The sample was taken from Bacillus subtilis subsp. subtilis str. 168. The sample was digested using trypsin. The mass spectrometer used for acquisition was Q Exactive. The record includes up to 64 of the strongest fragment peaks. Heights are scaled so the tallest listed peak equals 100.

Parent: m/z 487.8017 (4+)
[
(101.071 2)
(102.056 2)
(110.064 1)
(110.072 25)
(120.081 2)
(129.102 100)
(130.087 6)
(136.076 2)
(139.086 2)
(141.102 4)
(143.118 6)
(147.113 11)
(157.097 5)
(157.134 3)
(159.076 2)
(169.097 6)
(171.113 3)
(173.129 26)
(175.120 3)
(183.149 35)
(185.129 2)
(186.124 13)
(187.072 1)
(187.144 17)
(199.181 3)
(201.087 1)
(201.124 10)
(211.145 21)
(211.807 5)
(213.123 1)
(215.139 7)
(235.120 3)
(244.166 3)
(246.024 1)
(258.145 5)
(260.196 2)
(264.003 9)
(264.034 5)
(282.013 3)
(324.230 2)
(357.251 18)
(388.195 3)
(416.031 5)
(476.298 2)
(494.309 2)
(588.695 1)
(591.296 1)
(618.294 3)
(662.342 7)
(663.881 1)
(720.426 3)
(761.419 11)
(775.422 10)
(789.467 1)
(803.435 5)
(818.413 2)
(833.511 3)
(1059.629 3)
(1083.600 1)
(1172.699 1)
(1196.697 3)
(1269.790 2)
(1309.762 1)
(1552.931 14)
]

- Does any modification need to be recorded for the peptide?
  No reportable modification.

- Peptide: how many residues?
  Its length is 17 residues.

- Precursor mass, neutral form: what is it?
  By the relation M = (m/z − 1.00728) × 4, M is 1947.178 Da.

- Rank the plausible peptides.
  GKPLIIIRPESLHHPLK
Posterior probability: 0.99
Could also be: nothing close

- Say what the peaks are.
  129.10 → y(1)-H2O
110.07 → immonium H
357.25 → y(3)
1552.93 → y(13)
186.12 → b(2)
147.11 → y(1)
130.09 → y(1)-NH3
169.10 → b(2)-NH3
720.43 → y(12)(2+)
833.51 → y(14)(2+)
494.31 → y(4)
102.06 → immonium E
260.20 → y(2)
324.23 → internal PLI
476.30 → y(4)-H2O
663.88 → y(11)(2+)